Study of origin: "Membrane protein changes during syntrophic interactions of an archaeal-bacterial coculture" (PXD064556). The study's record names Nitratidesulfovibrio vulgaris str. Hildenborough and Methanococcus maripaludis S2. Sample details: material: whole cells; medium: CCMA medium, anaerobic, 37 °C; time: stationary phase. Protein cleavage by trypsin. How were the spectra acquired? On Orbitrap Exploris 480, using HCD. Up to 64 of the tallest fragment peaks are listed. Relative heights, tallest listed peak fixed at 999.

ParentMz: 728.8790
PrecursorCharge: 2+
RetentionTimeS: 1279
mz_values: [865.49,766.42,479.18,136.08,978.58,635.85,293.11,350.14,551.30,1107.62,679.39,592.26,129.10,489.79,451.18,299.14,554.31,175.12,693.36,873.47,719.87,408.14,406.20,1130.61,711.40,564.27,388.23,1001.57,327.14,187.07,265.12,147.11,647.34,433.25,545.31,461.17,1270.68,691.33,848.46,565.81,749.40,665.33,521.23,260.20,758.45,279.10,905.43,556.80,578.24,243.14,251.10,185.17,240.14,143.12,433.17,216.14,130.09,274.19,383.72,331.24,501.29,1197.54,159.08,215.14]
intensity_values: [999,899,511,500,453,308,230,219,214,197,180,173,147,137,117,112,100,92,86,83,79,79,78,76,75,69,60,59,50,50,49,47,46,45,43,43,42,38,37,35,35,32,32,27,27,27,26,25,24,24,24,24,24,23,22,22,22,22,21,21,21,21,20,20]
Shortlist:
1. ADYEIVSKYNVR (99%)
Modifications: none | Formula: C65H101N17O21 | Monoisotopic mass: 1455.7358 Da | Precursor error: +5.3 ppm | Intensity explained: 86% | Backbone bonds with an ion: 11 of 11 | Order taken from the database: none
Peak labels: 136.08 immonium Y, 159.08 a2+, 175.12 y1+, 187.07 b2+, 215.14 int EI-CO, 216.14 int SK, 243.14 int EI, 251.10 int DY-CO, 265.12 int YE-CO, 274.19 y2+, 279.10 int DY, 293.11 int YE, 350.14 b3+, 383.72 y6++, 388.23 y3+, 406.20 int YEI, 408.14 int DYE, 433.25 y7++, 451.18 a4+, 461.17 b4-H2O+, 479.18 b4+, 489.79 y8++, 521.23 int DYEI, 545.31 y9-H2O++, 551.30 y4+, 554.31 y9++, 564.27 a5+, 592.26 b5+, 635.85 y10++, 679.39 y5+, 691.33 b6+, 693.36 y11++, 719.87 p-H2O++, 749.40 y6-NH3+, 766.42 y6+, 848.46 y7-NH3+, 865.49 y7+, 978.58 y8+, 1107.62 y9+, 1270.68 y10+